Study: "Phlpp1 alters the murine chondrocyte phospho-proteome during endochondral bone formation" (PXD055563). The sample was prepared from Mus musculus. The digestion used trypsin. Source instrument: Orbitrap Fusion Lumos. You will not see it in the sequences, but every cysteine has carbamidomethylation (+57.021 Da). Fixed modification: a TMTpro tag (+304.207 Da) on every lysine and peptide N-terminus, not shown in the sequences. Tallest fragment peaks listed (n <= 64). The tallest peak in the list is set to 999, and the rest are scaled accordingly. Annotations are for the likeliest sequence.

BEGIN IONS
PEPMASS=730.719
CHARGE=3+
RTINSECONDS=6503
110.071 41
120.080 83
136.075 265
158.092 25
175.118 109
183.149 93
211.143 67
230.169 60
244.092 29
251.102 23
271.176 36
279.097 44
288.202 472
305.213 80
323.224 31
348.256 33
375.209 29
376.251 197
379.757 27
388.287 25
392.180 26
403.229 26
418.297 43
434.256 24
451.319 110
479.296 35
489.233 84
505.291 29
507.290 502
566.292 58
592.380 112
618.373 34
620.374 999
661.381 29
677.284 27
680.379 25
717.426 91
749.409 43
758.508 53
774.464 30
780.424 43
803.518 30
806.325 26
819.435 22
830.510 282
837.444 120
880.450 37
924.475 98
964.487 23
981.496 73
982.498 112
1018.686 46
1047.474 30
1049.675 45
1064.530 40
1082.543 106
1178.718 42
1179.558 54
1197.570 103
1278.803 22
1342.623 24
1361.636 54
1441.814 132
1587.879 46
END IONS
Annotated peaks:
mz,ion
136.075,imm(Y)
158.092,y1-NH3+
175.118,y1+
183.149,int LP-CO
211.143,int LP
251.102,int YD-CO
271.176,y2-NH3+
279.097,int YD
288.202,y2+
305.213,tag ion
348.256,a1+
376.251,b1+
392.180,int LYD
403.229,y3+
479.296,a2+
489.233,int PLYD
507.290,b2+
566.292,y4+
592.380,a3+
620.374,b3+
717.426,b4+
780.424,y6+
819.435,y7-H2O+
830.510,b5+
837.444,y7+
924.475,y8+
981.496,y9+
1064.530,y10-H2O+
1082.543,y10+
1179.558,y11-H2O+
1197.570,y11+
1342.623,y12-H2O+
Candidate: AMLPLYDTGSGTIYDLR
Posterior probability: 99%
Formula: C92[13C]7H157N21[15N]2O30S
Matched intensity: 75%
Order not fixed by the main ion series: T12-I13